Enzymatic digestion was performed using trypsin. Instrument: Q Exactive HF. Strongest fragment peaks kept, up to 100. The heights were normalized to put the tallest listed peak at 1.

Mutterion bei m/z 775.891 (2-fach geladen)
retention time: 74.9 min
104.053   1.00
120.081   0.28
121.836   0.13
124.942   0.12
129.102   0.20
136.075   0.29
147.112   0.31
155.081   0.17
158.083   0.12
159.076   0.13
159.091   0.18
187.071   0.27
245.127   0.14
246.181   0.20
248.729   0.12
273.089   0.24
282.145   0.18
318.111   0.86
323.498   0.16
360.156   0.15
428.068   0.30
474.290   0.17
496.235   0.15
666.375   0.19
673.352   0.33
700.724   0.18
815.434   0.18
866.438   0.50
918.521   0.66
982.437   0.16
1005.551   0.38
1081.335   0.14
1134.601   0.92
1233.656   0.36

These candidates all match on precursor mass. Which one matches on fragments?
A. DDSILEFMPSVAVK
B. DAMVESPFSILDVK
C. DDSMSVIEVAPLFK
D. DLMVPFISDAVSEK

Answer: B, DAMVESPFSILDVK.

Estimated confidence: very strong, 99%
Fragment matches:
mz,ion
147.112,y1
246.181,y2
474.290,y4
918.521,y8
1005.551,y9
1134.601,y10
1233.656,y11
187.071,b2
318.111,b3
129.102,y1-H2O
159.076,a2
245.127,int(PF)
360.156,int(MVE)
673.352,int(PFSILD)
104.053,Imm-M
120.081,Imm-F